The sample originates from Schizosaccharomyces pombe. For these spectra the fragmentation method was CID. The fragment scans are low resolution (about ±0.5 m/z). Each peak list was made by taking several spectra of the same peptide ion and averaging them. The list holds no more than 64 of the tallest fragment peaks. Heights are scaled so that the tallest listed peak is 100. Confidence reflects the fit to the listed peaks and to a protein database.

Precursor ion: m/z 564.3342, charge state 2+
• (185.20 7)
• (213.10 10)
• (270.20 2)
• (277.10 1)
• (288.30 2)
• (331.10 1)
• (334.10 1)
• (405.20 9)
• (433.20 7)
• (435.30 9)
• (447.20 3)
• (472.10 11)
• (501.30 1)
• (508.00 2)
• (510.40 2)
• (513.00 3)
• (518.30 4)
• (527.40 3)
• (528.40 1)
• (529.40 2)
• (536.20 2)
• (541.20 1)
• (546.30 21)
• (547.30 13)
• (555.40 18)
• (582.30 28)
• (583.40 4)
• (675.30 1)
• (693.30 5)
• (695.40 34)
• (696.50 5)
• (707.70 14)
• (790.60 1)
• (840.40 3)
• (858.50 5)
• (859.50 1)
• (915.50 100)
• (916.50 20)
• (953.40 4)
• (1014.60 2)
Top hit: LVGYIFFLR
Confidence: high
PTMs: none
Chemical formula: C58H86N12O11
Calculated mass: 1126.6539 Da
Share of listed intensity explained: 82%
Order not fixed by the main ion series: none
Peak labels: 288.30 [y2], 435.30 [y3], 582.30 [y4], 695.40 [y5], 858.50 [y6], 915.50 [y7], 1014.60 [y8], 213.10 [b2], 433.20 [b4], 546.30 [b5], 693.30 [b6], 840.40 [b7], 953.40 [b8], 675.30 [b6-H2O], 185.20 [a2], 405.20 [a4], 518.30 [a5], 555.40 [precursor-H2O²⁺], 583.40 [y4 isotope], 696.50 [y5 isotope], 859.50 [y6 isotope], 916.50 [y7 isotope]